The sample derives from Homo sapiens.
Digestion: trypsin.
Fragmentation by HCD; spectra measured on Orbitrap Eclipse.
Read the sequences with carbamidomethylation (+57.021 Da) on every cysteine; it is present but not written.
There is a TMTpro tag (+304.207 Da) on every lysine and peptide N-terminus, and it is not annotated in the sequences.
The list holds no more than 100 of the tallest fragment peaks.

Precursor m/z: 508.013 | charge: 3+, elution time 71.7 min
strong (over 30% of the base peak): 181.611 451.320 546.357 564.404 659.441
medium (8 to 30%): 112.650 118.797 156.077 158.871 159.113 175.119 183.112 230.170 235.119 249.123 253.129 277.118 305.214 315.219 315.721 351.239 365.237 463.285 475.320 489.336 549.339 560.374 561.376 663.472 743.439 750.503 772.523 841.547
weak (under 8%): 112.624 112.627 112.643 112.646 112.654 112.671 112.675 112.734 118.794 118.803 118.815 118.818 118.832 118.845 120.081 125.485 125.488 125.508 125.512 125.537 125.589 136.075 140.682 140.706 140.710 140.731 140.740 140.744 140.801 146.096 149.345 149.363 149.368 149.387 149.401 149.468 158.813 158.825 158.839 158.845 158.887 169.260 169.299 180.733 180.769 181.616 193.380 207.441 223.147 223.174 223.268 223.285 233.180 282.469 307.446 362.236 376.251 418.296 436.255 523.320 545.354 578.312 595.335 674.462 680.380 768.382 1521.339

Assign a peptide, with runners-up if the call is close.
GLAILSVIK
ID confidence: very high
Could also be: -

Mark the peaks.
y(1)+ = 451.320, y(2)+ = 564.404, y(3)+ = 663.472, y(4)+ = 750.503, b(1)+ = 362.236, b(2)+ = 475.320, b(3)+ = 546.357, b(4)+ = 659.441, b(5)+ = 772.523, b(6)-H2O+ = 841.547, whole tag = 305.214

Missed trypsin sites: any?
Missed sites: 0.

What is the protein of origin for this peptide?
SH3 domain-containing YSC84-like protein 1 (SH3YL1, Q96HL8), residues 46 to 54.